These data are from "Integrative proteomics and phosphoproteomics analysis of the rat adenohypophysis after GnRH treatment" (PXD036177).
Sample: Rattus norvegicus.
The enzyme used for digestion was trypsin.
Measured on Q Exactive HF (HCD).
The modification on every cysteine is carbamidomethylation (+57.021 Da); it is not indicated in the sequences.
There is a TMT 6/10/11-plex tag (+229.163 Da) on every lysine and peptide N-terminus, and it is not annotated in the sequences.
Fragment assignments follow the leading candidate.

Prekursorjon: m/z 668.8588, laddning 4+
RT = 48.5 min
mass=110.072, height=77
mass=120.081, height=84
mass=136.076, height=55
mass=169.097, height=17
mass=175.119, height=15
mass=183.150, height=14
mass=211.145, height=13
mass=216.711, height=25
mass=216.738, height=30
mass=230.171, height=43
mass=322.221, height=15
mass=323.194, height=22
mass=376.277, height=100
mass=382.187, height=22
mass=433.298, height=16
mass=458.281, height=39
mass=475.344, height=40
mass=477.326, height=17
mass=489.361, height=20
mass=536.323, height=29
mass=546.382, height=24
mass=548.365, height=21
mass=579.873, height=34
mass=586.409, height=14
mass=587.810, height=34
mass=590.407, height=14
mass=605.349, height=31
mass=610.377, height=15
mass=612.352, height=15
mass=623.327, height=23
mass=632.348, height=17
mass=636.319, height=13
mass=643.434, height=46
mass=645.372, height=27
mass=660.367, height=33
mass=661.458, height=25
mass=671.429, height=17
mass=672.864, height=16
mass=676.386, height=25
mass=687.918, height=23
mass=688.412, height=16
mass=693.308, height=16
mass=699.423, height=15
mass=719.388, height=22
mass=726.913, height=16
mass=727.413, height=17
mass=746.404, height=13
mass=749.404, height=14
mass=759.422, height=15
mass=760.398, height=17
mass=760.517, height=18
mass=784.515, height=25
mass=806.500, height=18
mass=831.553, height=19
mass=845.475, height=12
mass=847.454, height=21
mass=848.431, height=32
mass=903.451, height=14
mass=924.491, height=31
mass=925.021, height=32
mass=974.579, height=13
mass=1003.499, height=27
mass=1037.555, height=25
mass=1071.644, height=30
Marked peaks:
376.28 y(1)
475.34 y(2)
546.38 y(3)
643.43 y(4)
322.22 y(4)++
974.58 y(7)
1071.64 y(8)
536.32 y(8)++
726.91 y(11)++
458.28 b(2)
605.35 b(3)
719.39 b(4)
847.45 b(5)
382.19 internal PFH
110.07 Imm-H
120.08 Imm-F
230.17 tag ion
727.41 y(11)++ isotope
Interpretation: DLFNQCNVPFHPPSFPAVK - 99%
Elemental formula: C119[13C]8H188N28[15N]2O31S
Monoisotopic mass: 2671.3987 Da
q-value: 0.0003
Protein's organism: Rattus norvegicus
Precursor neutral mass: 2671.406 Da
Stretches of unproven order: D1-L2, C6-V8, P9-H11, P13-F15